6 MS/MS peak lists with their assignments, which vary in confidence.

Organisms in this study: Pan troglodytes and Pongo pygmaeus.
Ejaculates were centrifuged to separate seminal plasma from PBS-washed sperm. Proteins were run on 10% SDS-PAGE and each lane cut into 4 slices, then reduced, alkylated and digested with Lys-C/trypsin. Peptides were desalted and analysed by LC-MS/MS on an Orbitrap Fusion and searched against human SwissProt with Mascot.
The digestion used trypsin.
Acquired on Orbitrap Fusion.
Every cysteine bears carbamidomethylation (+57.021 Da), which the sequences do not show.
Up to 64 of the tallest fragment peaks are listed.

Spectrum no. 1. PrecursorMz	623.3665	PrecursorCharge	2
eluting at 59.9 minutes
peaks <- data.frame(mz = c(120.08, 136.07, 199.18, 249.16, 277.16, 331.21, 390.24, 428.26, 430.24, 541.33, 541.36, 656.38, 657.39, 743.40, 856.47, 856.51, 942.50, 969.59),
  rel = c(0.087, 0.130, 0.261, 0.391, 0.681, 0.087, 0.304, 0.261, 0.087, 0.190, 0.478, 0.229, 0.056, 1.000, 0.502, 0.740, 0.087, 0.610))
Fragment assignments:
y3 331.21
y4 428.26
y5 541.36
y6 656.38
y7 743.40
y8 856.47
y9 969.59
b2 277.16
b3 390.24
a2 249.16
Likeliest peptide: YLLLSDLPGVR, probability 0.95

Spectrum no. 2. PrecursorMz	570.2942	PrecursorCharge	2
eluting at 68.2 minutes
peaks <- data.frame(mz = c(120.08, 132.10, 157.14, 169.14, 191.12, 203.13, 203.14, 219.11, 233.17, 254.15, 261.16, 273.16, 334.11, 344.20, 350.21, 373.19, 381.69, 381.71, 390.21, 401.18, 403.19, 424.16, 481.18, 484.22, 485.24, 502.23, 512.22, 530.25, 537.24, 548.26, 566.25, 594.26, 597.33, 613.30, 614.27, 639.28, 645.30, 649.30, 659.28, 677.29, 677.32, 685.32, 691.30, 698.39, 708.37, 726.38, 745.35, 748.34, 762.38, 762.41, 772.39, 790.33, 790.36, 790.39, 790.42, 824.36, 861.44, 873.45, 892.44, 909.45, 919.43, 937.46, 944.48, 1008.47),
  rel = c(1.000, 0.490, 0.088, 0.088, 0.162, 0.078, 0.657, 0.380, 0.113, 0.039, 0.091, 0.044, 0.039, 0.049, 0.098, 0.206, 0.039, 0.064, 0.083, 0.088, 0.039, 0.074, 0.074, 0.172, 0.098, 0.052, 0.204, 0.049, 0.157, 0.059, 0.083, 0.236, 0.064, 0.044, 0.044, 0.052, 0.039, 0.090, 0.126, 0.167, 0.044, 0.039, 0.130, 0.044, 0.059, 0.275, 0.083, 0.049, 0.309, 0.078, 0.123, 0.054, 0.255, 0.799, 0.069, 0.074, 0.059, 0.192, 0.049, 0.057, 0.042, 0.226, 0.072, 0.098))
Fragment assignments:
y1 132.10
y2 203.14
y3 350.21
b2 261.16
b3 390.21
b4 537.24
b5 594.26
b6 691.30
b7 790.39
b8 937.46
b9 1008.47
b8-CH4SO 873.45
b8-H2O 919.43
b9-CH4SO 944.48
a2 233.17
a8 909.45
int. FA 219.11
int. EM(ox)G 334.11
int. PVF 344.20
int. M(ox)GPV 401.18
int. FEM(ox) 424.16
int. FEM(ox)G 481.18
F immonium 120.08
Likeliest peptide: IFEM(ox)GPVFAL, probability 0.90

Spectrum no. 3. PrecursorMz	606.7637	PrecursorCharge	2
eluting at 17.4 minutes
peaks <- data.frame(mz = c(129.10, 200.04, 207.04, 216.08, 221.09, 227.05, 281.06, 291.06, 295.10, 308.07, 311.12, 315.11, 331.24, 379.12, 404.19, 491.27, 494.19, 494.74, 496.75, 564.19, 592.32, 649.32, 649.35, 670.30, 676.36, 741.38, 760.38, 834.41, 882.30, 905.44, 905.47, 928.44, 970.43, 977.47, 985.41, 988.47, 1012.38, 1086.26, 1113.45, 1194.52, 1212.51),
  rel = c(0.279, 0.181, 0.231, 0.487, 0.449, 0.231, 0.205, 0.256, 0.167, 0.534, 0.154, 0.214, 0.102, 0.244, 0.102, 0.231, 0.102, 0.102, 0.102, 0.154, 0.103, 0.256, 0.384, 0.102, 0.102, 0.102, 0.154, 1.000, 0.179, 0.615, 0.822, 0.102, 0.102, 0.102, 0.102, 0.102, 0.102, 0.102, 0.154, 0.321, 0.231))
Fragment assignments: nothing assigned
Likeliest peptide: unknown

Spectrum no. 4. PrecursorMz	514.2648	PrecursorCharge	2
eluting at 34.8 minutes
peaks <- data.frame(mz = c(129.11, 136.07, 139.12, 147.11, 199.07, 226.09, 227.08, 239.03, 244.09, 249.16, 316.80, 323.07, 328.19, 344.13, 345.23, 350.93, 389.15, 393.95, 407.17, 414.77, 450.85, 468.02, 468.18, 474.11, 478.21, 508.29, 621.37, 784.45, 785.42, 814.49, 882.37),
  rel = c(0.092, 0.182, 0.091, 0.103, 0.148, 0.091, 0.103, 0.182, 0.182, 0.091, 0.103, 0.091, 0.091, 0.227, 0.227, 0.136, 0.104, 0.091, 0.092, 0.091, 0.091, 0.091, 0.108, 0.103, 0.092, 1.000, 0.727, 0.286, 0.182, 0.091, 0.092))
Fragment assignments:
y3 345.23
y4 508.29
y5 621.37
y6 784.45
b2 244.09
y3-NH3 328.19
b3-H2O 389.15
Y immonium 136.07
Likeliest peptide: ENYLYAVR, probability 0.80

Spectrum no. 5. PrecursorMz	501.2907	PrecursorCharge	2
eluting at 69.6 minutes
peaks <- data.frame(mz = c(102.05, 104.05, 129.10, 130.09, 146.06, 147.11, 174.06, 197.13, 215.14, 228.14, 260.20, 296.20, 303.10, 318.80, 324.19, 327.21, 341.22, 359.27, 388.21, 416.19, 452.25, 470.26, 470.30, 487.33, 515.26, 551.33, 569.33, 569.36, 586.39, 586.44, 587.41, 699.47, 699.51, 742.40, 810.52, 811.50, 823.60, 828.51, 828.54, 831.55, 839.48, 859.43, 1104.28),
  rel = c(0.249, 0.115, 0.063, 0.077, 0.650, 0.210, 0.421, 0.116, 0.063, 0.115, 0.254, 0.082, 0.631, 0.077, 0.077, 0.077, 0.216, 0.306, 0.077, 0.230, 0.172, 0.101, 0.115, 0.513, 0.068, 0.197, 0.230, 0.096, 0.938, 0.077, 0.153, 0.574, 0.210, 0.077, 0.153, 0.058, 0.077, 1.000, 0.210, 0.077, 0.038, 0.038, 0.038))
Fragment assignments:
y1 147.11
y2 260.20
y3 359.27
y4 487.33
y5 586.39
y6 699.47
y7 828.51
b1 174.06
b2 303.10
b3 416.19
b4 515.26
y1-H2O 129.10
y1-NH3 130.09
y4-NH3 470.30
y5-NH3 569.36
y7-H2O 810.52
y7-NH3 811.50
a1 146.06
int. VQV 327.21
int. LVQ 341.22
int. ELVQ 470.26
E immonium 102.05
M immonium 104.05
Likeliest peptide: (ac)-MELVQVLK, probability 0.95

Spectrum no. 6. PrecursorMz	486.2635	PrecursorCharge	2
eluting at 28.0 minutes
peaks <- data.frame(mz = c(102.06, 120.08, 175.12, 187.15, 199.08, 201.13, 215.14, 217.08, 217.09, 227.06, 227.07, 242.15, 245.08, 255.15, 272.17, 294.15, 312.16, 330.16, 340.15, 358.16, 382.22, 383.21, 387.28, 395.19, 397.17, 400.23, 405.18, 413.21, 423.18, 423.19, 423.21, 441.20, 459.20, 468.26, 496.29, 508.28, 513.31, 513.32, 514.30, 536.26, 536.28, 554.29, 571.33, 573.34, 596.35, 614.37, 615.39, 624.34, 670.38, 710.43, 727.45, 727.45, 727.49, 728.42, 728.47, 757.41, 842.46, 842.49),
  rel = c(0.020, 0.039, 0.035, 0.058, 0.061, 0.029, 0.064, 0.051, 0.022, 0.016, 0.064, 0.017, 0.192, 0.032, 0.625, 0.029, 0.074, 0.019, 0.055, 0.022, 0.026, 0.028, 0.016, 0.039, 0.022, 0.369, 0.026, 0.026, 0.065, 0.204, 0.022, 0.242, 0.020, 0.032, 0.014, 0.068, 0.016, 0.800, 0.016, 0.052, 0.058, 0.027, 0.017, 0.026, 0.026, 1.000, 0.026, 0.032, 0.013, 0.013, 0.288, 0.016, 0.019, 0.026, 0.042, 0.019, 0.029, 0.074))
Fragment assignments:
y1 175.12
y2 272.17
y4 513.31
y5 614.37
y7 842.46
b3 358.16
b4 459.20
y4-NH3 496.29
y5-H2O 596.35
b3-H2O 340.15
b4-H2O 441.20
a2 201.13
a3 330.16
Likeliest peptide: EVETQLPR, probability 0.35; EVETLQPR, probability 0.10